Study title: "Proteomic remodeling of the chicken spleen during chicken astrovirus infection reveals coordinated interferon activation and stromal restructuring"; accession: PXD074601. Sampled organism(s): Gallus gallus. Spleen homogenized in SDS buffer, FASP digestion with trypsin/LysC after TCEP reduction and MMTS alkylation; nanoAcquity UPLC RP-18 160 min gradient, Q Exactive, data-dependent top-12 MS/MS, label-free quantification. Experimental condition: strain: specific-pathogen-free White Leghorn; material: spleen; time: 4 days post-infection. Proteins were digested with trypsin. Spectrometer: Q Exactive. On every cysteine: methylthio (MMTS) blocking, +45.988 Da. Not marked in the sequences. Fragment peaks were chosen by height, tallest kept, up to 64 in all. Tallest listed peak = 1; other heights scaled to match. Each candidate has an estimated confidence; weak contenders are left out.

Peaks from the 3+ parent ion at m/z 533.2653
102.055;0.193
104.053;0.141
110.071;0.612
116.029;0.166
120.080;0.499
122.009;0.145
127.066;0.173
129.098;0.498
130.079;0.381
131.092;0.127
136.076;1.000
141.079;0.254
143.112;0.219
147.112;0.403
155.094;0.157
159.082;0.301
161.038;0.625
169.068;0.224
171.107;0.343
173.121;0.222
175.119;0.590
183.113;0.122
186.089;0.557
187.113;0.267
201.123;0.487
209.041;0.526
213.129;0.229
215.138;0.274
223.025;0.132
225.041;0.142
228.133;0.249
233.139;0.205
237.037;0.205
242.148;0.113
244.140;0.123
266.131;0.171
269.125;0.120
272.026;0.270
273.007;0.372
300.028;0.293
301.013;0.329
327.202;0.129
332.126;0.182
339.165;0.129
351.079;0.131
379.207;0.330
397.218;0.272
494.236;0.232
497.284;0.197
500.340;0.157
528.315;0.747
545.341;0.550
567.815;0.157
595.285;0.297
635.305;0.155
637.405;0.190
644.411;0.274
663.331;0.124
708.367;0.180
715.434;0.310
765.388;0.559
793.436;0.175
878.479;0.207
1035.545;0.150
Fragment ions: 528.315 (y(5)) | 110.071 (H immonium) | 209.041 (a(2)) | 147.112 (y(1)) | 397.218 (y(7)++) | 237.037 (b(2)) | 102.055 (E immonium) | 793.436 (y(7)) | 567.815 (y(10)++) | 1035.545 (y(9)) | 351.079 (b(3))
Ranking:
#1 SCNLVLEHQPGNIK | 99%
Elemental formula: C67H112N20O21S2 | Precursor error: -0.7 ppm | Explained intensity: 20% | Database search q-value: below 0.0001 | Protein: peptidylprolyl isomerase (FKBP8, A0A8V1A2D9) | Residues: 337-350 | Species: Gallus gallus | Order not fixed by the main ion series: S1-C2, L6-E7, H8-Q9, P10-I13